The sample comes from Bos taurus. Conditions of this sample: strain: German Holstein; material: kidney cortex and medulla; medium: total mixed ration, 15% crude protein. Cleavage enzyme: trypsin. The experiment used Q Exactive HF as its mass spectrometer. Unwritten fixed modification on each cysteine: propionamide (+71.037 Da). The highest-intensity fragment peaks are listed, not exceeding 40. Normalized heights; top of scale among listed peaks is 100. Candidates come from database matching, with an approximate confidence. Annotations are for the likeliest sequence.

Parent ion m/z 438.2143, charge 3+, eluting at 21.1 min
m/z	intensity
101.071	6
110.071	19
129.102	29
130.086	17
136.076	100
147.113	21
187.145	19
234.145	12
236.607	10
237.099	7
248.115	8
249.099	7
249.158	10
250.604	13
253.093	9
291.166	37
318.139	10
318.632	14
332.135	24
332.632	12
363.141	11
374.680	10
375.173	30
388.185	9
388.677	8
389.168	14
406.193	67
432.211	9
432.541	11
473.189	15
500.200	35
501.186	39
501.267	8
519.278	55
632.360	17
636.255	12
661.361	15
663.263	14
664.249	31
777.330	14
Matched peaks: 147.11 -> y1, 234.15 -> y2, 291.17 -> y3, 406.19 -> y4, 519.28 -> y5, 632.36 -> y6, 129.10 -> y1-H2O, 130.09 -> y1-NH3, 388.19 -> y4-H2O, 389.17 -> y4-NH3, 501.27 -> y5-H2O, 248.12 -> b2-H2O, 249.10 -> b2-NH3, 363.14 -> b3-H2O, 500.20 -> b4-H2O, 501.19 -> b4-NH3, 250.60 -> b4-H2O++, 663.26 -> b5-H2O, 664.25 -> b5-NH3, 332.14 -> b5-H2O++, 777.33 -> b6-NH3, 388.68 -> b6-H2O++, 101.07 -> a1, 432.21 -> parent-H2O+++, 432.54 -> parent-NH3+++, 253.09 -> int HD, 110.07 -> H immonium, 136.08 -> Y immonium
Top candidate: QHDHYILN[+0.9840]GSK (prob. 99%)
Mods: deamidation on N8; Precursor error: +0.2 ppm; Backbone bonds with an ion: 6 of 10; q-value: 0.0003; Taxon: Bos taurus; Observed mass: 1311.621 Da